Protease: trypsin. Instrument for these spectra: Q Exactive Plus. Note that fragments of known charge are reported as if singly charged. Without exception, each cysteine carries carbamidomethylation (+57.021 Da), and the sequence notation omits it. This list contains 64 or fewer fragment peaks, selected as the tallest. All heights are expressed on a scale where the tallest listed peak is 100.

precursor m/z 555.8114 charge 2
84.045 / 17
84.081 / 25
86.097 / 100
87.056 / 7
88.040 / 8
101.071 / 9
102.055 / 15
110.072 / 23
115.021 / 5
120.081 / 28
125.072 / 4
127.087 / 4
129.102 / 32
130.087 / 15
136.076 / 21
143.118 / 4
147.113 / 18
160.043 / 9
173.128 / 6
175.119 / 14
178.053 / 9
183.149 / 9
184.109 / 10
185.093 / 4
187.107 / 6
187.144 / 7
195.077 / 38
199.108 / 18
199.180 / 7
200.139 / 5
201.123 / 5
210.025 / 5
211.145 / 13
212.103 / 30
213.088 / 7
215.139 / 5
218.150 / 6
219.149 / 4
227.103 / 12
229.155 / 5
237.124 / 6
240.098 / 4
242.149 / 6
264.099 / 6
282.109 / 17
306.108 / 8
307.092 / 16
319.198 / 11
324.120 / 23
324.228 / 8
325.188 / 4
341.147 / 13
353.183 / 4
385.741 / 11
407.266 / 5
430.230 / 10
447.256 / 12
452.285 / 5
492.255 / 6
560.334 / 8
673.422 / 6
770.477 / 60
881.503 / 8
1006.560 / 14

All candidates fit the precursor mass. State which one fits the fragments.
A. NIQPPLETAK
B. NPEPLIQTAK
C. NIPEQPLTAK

Choice B (NPEPLIQTAK). b and y ions matched in the spectrum: 3 for A, 10 for B and 4 for C.

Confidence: confident
Assigned peaks:
147.113  y1 +K
218.150  y2 +A
319.198  y3 +T
447.256  y4 +Q
560.334  y5 +I
673.422  y6 +L
770.477  y7 +P
385.741  y7^2
212.103  b2 +NP
341.147  b3 +E
129.102  y1-H2O
130.087  y1-NH3
200.139  y2-H2O
201.123  y2-NH3
430.230  y4-NH3
881.503  y8-H2O
195.077  b2-NH3
324.120  b3-NH3
87.056  a1
184.109  a2
183.149  int(PL-CO)
199.108  int(PE-CO)
211.145  int(PL)
227.103  int(PE)
242.149  int(IQ)
324.228  int(PLI)
452.285  int(PLIQ)
84.045  immonium E-H2O
84.081  immonium K-NH3
86.097  immonium L/I
101.071  immonium Q
102.055  immonium E